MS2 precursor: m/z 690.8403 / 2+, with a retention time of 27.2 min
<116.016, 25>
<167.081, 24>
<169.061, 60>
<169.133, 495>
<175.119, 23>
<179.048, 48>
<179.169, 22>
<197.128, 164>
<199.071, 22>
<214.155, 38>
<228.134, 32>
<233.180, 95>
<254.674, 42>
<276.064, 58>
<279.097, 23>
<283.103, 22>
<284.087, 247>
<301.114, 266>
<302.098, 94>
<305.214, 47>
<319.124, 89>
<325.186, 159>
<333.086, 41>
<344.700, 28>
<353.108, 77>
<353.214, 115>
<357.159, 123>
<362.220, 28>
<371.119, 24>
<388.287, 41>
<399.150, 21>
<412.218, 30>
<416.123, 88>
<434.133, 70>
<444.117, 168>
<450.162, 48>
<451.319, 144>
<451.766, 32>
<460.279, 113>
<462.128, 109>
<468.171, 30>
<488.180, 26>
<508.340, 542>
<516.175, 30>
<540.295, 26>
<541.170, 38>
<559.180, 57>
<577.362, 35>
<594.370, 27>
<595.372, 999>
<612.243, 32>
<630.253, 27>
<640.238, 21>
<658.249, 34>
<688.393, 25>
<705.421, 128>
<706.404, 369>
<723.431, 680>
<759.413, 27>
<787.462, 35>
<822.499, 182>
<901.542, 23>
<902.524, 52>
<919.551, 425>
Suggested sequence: EGDC(+57.02)PVQSGK(+304.21)
Confidence: confident, 99%
Precursor mass error: -1.1 ppm; Share of listed intensity explained: 80%; Protein: Kininogen-1 (KNG1, P01042); Position in protein: 80-89; Organism: Homo sapiens
Interpreted peaks: {"169.061": "b2-H2O", "169.133": "int PV-CO", "197.128": "int PV", "228.134": "int VQ", "276.064": "int DC(+57.02)", "284.087": "b3-H2O", "302.098": "b3", "305.214": "whole tag", "325.186": "int PVQ", "333.086": "int GDC(+57.02)", "357.159": "int C(+57.02)PV", "412.218": "int PVQS", "434.133": "a4", "444.117": "b4-H2O", "451.319": "y1", "451.766": "y6-NH3++", "460.279": "y6++", "462.128": "b4", "508.340": "y2", "540.295": "y7++", "541.170": "b5-H2O", "559.180": "b5", "577.362": "y3-H2O", "595.372": "y3", "630.253": "a6", "640.238": "b6-H2O", "658.249": "b6", "705.421": "y4-H2O", "706.404": "y4-NH3", "723.431": "y4", "822.499": "y5", "901.542": "y6-H2O", "902.524": "y6-NH3", "919.551": "y6"}

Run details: Species: Homo sapiens. Digestion protease: trypsin. Instrument and fragmentation method: Orbitrap Exploris 480, HCD.